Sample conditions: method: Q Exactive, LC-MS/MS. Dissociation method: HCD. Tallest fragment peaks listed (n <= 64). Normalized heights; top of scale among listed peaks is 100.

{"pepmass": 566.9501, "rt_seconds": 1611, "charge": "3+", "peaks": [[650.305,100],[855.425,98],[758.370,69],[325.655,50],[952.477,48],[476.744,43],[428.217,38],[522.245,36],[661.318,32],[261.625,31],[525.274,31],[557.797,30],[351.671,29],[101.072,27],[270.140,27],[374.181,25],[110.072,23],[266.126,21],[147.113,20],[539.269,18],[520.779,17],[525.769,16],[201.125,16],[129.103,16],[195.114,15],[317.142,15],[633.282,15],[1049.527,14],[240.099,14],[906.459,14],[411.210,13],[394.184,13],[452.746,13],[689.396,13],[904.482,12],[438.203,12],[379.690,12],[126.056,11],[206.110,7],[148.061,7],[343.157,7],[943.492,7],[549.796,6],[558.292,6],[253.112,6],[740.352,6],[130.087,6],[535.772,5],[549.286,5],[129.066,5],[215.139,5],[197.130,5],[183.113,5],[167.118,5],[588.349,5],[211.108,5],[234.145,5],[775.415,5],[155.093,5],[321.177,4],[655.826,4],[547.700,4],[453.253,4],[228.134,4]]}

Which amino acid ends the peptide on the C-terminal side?
Lysine, symbol K.

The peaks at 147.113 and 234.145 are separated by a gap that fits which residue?
A gap of 87.032 fits serine (S), residue mass 87.032.

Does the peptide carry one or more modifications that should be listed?
Negative.

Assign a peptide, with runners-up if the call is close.
HQQQQPPPPPQDSSK
Est. probability: 0.99
Alternatives: none close

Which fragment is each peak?
101.07: imm. Q
110.07: imm. H
129.10: y1-H2O
130.09: y1-NH3
147.11: y1
167.12: PP-CO internal
195.11: PP internal
234.15: y2
253.11: b4-NH3(2+)
261.63: b4(2+)
266.13: b2
317.14: b5-NH3(2+)
321.18: y3
325.66: b5(2+)
374.18: b6(2+)
379.69: y7(2+)
394.18: b3
428.22: y8(2+)
438.20: PPQD internal
476.74: y9(2+)
522.25: b4
525.27: y10(2+)
633.28: b5-NH3
650.31: b5
661.32: y6
758.37: y7
855.43: y8
952.48: y9
1049.53: y10

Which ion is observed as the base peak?
What appears at m/z 650.305 is b5, namely the first 5 residues (HQQQQ), charge 1+.

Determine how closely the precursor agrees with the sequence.
The mass error is +9.6 ppm, as the calculated m/z is 566.9447.